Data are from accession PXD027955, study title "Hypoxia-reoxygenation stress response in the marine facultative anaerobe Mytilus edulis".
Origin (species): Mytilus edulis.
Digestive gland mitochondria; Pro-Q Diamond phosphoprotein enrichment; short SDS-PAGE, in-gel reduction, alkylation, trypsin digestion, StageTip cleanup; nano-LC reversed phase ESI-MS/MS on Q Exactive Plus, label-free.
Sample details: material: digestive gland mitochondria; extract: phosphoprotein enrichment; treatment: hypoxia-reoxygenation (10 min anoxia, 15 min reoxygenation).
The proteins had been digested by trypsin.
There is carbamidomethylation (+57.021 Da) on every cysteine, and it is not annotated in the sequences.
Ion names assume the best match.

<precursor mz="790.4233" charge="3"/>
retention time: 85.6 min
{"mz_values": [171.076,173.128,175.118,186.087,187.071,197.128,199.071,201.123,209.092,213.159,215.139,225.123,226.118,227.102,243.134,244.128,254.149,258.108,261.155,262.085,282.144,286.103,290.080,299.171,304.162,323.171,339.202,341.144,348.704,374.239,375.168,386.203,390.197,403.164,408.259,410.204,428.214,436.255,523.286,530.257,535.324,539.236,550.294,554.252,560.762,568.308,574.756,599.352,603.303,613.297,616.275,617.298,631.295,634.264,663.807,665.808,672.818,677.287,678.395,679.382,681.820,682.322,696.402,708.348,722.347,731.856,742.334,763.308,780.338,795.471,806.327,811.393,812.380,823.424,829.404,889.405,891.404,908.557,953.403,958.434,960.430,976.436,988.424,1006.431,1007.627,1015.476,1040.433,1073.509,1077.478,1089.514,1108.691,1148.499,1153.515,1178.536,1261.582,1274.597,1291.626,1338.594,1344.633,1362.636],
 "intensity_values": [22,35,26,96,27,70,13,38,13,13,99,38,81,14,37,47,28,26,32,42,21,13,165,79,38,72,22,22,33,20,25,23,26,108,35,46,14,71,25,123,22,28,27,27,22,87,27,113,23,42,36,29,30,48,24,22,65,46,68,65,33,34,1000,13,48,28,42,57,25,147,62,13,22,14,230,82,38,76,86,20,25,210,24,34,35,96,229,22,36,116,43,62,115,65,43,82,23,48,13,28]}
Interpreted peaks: 171.076 -> b2-H2O; 244.128 -> y2-NH3; 258.108 -> int(DAA); 261.155 -> y2; 286.103 -> b3-H2O; 323.171 -> int(PPQ); 339.202 -> int(PQI); 348.704 -> y6++; 374.239 -> y3; 386.203 -> int(KDAA); 436.255 -> int(PPQI); 539.236 -> b10++; 550.294 -> int(PPQIN); 574.756 -> b11++; 599.352 -> y5; 631.295 -> b12++; 634.264 -> b6; 672.818 -> b13-H2O++; 679.382 -> y6-NH3; 681.820 -> b13++; 682.322 -> b13++ M+1; 696.402 -> y6; 722.347 -> b14-H2O++; 763.308 -> b7; 795.471 -> y7; 891.404 -> b8; 908.557 -> y8; 988.424 -> b9-H2O; 1006.431 -> b9; 1007.627 -> y9; 1077.478 -> b10; 1148.499 -> b11; 1261.582 -> b12; 1344.633 -> b13-H2O; 1362.636 -> b13
What it could be:
  STDKSDEKDAALTVLVPPQINK | 99%
Theoretical neutral mass: 2368.2486 Da | Mass error: -0.2 ppm | Backbone bonds with an ion: 14 of 21 | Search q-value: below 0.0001 | Protein's organism: Mytilus edulis | Observed mass: 2368.248 Da | Residues whose order the peaks leave open: S1-D6, P18-Q19, N21-K22